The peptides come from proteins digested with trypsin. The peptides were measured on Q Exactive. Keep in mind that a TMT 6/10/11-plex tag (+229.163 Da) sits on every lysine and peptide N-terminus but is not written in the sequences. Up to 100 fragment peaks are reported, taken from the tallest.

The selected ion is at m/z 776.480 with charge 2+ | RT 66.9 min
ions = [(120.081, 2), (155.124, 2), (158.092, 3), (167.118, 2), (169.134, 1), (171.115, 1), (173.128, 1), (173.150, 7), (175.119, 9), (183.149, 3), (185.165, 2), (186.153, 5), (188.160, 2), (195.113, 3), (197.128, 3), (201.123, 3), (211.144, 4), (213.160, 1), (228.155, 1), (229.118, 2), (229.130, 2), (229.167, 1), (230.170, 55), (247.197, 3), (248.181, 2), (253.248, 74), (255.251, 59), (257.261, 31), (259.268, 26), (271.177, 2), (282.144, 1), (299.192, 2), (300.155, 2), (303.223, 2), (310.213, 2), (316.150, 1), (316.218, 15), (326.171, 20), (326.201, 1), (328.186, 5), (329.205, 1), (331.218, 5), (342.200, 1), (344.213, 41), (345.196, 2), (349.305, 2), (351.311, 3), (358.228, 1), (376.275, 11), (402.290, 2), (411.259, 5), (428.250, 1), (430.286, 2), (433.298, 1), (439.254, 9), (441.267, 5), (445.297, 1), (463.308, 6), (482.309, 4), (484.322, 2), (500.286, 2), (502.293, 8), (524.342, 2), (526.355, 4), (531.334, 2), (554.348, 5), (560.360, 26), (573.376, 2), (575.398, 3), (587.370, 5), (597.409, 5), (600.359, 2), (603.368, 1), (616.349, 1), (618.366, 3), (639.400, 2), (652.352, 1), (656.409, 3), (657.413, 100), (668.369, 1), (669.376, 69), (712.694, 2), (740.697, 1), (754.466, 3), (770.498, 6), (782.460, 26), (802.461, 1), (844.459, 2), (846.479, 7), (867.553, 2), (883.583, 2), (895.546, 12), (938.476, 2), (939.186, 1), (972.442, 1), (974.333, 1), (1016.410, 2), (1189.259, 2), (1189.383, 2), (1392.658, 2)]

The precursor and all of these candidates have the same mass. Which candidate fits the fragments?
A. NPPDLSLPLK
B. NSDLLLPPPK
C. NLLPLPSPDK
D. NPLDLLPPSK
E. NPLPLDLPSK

NPLDLLPPSK, candidate D.

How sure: 99%
Labelled peaks:
  167.12 PP-28 internal
  183.15 PL-28 internal
  195.11 PP internal
  201.12 LD-28 internal
  211.14 PL internal
  229.12 LD internal
  230.17 intact tag
  282.14 PPS internal
  316.22 a1
  326.17 PLD internal
  342.20 LDL internal
  344.21 b1
  376.28 y1
  439.25 PLDL internal
  441.27 b2
  445.30 y2-18
  463.31 y2
  526.36 a3
  554.35 b3
  560.36 y3
  639.40 y4-18
  652.35 b4-17
  657.41 y4
  669.38 b4
  754.47 a5
  770.50 y5
  782.46 b5
  867.55 a6
  883.58 y6
  895.55 b6